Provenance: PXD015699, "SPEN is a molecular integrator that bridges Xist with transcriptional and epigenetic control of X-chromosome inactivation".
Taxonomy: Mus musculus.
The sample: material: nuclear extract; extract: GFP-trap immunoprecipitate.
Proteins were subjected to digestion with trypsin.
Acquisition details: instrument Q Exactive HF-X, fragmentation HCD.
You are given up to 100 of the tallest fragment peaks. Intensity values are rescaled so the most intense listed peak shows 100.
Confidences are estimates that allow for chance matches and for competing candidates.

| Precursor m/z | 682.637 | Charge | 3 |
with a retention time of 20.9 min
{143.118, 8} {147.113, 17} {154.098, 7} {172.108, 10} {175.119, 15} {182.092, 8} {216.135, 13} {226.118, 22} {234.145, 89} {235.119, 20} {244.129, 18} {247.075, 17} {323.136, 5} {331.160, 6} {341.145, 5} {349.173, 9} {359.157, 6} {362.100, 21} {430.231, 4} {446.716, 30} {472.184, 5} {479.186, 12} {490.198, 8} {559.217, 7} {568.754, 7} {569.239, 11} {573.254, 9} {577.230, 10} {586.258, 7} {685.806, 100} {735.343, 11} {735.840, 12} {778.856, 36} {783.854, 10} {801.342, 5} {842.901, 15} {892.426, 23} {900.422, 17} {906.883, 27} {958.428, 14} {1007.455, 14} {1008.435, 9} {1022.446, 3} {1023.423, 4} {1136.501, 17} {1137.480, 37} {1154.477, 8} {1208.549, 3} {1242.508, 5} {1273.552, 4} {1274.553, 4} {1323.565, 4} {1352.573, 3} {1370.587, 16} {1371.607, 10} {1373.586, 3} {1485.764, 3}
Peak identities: 147.113 -> y1, 234.145 -> y2, 349.173 -> y3, 573.254 -> y5, 892.426 -> y7, 446.716 -> y7++, 1007.455 -> y8, 1136.501 -> y9, 568.754 -> y9++, 1273.552 -> y10, 1370.587 -> y11, 685.806 -> y11++, 735.343 -> y12++, 778.856 -> y13++, 842.901 -> y14++, 900.422 -> y15++, 247.075 -> b2, 362.100 -> b3, 490.198 -> b4, 577.230 -> b5, 1154.477 -> b10, 906.883 -> b15++, 216.135 -> y2-H2O, 331.160 -> y3-H2O, 472.184 -> b4-H2O, 559.217 -> b5-H2O, 235.119 -> internal PH, 244.129 -> internal DK, 359.157 -> internal DDK, 430.231 -> internal DKSV, 479.186 -> internal PHED, 735.840 -> y12++ M+1, 1274.553 -> y10 M+1
Interpretation: MDDKSVPHEDYRSHDSK
Estimated probability: 0.99
Lower-ranked matches: nothing close
Theoretical neutral mass: 2044.8909 Da
Matched intensity: 74%
Species: Mus musculus
Measured neutral mass: 2044.889 Da
Order not shown by the fragments: M1-D2, Y11-R12, S13-H14